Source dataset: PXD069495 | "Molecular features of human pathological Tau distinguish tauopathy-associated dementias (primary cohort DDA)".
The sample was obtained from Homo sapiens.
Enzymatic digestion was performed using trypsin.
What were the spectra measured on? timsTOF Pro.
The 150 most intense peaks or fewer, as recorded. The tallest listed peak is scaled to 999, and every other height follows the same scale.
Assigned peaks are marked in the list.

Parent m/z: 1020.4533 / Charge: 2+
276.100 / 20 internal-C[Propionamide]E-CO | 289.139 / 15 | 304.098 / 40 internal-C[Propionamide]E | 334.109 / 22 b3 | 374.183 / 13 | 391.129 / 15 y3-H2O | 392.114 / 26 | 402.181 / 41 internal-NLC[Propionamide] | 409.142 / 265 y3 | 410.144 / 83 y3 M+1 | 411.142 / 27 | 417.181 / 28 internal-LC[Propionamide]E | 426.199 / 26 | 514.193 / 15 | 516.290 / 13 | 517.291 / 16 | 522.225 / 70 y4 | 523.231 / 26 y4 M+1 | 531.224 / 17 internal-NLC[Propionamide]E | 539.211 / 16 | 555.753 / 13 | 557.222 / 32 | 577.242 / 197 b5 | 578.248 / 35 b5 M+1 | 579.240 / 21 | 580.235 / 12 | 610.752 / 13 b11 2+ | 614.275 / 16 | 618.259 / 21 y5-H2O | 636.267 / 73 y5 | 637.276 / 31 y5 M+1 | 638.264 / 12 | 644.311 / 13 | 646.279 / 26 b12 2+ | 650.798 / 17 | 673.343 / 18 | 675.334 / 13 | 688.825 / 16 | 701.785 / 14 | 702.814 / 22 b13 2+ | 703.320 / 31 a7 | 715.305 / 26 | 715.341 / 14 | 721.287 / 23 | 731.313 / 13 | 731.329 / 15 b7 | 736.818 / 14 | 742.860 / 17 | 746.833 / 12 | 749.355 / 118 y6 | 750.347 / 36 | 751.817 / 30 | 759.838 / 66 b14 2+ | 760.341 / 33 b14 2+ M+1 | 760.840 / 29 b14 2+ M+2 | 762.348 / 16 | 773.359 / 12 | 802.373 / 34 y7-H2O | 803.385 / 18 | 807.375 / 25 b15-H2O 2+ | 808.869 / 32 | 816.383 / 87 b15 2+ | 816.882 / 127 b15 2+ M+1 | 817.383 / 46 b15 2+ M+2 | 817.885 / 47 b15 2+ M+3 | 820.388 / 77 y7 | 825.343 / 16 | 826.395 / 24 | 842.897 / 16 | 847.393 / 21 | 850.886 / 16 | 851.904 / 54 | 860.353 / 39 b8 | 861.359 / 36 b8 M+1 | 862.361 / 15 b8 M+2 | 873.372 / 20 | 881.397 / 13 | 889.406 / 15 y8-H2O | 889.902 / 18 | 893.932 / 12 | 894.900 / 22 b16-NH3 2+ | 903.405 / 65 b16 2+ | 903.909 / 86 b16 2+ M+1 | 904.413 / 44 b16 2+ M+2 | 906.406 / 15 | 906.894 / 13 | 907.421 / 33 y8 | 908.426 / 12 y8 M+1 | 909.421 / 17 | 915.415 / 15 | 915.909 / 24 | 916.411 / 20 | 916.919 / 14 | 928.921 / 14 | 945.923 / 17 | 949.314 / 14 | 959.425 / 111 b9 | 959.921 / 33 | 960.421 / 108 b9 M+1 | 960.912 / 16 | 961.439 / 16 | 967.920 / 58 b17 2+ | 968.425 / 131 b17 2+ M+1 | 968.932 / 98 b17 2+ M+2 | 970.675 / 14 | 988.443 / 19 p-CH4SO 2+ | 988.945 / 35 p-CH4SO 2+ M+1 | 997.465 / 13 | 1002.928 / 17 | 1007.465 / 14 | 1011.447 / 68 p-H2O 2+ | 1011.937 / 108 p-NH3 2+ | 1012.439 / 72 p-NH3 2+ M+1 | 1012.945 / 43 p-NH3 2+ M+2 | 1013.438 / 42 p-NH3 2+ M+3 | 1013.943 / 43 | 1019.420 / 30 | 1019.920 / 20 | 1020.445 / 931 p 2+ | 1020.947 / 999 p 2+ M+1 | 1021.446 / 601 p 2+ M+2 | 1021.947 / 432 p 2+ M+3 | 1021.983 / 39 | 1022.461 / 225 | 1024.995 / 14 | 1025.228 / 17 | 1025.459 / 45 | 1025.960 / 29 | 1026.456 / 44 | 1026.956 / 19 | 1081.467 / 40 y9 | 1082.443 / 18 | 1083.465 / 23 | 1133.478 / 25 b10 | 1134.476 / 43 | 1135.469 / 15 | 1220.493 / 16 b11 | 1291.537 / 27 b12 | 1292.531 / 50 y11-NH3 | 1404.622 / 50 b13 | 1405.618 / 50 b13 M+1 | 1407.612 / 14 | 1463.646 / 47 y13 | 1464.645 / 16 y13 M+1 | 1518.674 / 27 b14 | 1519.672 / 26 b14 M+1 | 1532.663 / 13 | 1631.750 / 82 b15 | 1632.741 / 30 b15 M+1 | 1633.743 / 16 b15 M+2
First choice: GEM[Oxidation]SRPGEVC[Propionamide]SALNLC[Propionamide]ES
Probability: 95%
Formula: C80H134N24O32S3
Calculated monoisotopic mass: 2038.8758 Da
Matched intensity: 79%
Bonds covered: 13 of 17
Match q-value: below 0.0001
Protein's organism: Homo sapiens
Residues whose order the peaks leave open: G1-M3, S4-R5, P6-G7